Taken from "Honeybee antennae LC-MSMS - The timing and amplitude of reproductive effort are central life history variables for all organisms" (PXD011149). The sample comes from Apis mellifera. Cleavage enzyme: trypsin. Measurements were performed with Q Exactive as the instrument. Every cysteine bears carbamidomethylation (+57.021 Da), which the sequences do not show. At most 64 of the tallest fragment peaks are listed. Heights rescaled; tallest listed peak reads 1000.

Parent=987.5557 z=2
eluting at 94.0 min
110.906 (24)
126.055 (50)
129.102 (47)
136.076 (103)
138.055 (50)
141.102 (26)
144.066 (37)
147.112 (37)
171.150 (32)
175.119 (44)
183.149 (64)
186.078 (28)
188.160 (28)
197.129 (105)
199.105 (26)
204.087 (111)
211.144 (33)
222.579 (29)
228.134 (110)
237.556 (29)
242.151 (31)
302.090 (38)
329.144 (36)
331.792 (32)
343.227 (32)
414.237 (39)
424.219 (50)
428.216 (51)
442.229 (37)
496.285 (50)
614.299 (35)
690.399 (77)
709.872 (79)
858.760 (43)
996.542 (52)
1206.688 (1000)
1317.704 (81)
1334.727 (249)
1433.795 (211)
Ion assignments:
mz,ion
175.119,y1
996.542,y8
1206.688,y10
1334.727,y11
1433.795,y12
442.229,b5
1317.704,y11-17
424.219,b5-18
183.149,int(PL-28)
199.105,int(PT)
211.144,int(PL)
228.134,int(VQ)
242.151,int(AIG)
136.076,Imm-Y
Proposed sequence: EAIGAVVQPLPTSYLIFR
Assignment confidence: strong
Modified residues: none
Chemical formula: C93H148N22O25
Calculated monoisotopic mass: 1973.0986 Da
Explained intensity: 65%
Bond coverage: 6 of 17
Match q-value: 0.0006
Protein match: Oxysterol-binding protein (LOC552573, A0A7M7GQ47)
Residues: 244-261
Order not fixed by the main ion series: E1-A5, P9-L10, P11-F17